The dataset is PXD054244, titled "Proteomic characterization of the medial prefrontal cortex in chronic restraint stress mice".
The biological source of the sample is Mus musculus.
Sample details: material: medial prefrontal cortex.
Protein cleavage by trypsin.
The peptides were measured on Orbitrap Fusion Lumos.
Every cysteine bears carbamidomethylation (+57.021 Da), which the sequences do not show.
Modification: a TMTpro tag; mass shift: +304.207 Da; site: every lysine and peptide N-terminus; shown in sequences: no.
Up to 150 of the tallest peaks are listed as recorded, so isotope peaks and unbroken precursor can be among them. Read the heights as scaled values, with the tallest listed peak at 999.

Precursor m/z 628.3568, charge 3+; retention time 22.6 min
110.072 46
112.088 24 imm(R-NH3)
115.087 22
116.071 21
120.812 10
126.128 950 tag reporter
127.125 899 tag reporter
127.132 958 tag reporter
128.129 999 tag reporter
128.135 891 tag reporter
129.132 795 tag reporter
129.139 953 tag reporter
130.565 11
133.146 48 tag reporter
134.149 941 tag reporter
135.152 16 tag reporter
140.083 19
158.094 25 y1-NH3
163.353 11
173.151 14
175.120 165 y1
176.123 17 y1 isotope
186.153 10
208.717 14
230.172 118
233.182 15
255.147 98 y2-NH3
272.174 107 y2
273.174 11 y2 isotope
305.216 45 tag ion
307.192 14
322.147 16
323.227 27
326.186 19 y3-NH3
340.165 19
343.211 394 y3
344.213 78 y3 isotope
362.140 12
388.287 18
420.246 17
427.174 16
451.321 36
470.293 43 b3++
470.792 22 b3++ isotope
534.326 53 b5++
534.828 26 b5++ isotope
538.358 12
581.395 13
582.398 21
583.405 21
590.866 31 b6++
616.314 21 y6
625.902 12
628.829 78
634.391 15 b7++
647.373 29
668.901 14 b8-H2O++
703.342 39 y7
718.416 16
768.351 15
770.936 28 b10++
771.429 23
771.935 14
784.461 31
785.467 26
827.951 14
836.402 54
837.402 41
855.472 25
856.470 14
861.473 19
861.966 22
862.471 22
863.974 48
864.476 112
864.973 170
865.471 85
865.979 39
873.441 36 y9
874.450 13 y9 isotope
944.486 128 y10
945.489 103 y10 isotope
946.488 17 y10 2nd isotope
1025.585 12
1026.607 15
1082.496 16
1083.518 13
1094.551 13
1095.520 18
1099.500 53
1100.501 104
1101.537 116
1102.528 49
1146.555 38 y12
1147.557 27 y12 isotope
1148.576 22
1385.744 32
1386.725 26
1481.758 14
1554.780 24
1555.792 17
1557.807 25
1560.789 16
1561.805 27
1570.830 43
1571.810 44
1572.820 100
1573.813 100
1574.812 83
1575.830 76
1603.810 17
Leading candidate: KSDAGISSADAPR (secure, 99%)
Calculated mass: 1882.0405 Da; Mass error: +4.3 ppm; Intensity explained: 78%; From protein: Leucine-rich repeat and immunoglobulin-like domain-containing nogo receptor-interacting protein 1 (Lingo1, Q9D1T0); Protein positions: 595-607; Organism: Mus musculus; Order not fixed by the main ion series: S2-D3, S8-D10